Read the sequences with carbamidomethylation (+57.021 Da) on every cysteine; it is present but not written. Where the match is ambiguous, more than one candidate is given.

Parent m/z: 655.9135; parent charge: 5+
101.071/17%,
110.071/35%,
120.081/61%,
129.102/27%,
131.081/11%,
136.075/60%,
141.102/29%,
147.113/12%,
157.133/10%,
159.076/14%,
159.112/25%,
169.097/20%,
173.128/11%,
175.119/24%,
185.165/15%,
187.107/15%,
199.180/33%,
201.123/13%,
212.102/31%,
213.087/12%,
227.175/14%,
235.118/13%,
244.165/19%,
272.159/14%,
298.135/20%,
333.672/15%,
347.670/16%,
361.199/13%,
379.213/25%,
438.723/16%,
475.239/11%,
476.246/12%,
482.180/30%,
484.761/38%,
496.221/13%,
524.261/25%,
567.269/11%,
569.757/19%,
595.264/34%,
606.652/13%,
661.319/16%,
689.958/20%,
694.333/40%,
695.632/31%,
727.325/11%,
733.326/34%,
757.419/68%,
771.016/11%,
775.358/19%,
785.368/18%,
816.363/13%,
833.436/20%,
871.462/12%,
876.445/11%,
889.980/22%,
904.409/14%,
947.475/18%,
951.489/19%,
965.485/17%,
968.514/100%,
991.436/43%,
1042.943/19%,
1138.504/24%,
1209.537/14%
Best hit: CSPHLVLSALLSDNHSATYAFSENHYWR - confident, 99%
Modifications: only the fixed ones
Calculated monoisotopic mass: 3274.5254 Da
Matched intensity: 57%
Backbone bonds with an ion: 16 of 27
Observed mass: 3274.531 Da
Labelled peaks:
- H immonium, 110.071
- F immonium, 120.081
- internal SA-CO, 131.081
- Y immonium, 136.075
- internal SA, 159.076
- internal LS-CO, 173.128
- y1, 175.119
- internal LL-CO, 199.180
- internal LS, 201.123
- internal LL, 227.175
- internal PH, 235.118
- internal LSA, 272.159
- b5²⁺, 298.135
- b6²⁺, 347.670
- y2, 361.199
- b8-H2O²⁺, 438.723
- b4, 482.180
- y7²⁺, 496.221
- y3, 524.261
- a5, 567.269
- y8²⁺, 569.757
- b5, 595.264
- y4, 661.319
- b6, 694.333
- y17³⁺, 695.632
- y18³⁺, 733.326
- y19³⁺, 771.016
- y5, 775.358
- y13²⁺, 816.363
- b8-H2O, 876.445
- y6, 904.409
- b9-H2O, 947.475
- b9, 965.485
- y7, 991.436
- y17²⁺, 1042.943
- y8, 1138.504
- y9, 1209.537

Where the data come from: Cleavage enzyme: trypsin. Acquisition was done on Q Exactive HF-X.